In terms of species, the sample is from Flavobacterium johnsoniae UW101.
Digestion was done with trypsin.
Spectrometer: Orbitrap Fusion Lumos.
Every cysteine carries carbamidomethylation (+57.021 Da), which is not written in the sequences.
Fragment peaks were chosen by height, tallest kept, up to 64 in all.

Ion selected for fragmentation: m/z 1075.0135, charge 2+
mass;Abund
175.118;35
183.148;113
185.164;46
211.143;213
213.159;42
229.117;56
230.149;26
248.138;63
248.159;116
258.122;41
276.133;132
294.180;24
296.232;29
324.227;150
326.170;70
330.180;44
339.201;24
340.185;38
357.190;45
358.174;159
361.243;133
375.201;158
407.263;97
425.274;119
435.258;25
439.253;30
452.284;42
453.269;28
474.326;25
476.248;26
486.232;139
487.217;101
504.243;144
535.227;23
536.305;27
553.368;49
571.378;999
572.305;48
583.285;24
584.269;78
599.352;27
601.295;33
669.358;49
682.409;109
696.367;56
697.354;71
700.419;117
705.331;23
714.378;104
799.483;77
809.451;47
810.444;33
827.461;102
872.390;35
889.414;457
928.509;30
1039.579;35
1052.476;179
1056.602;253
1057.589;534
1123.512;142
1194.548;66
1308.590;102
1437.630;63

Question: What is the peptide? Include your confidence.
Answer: VILGSNQENAAYPSGLCAER, firm

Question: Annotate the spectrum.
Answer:
175.118: y1
185.164: a2
213.159: b2
375.201: y3
452.284: b5-18
535.227: y4
705.331: y6
872.390: y8-17
889.414: y8
1052.476: y9
1123.512: y10
1194.548: y11
1308.590: y12
1437.630: y13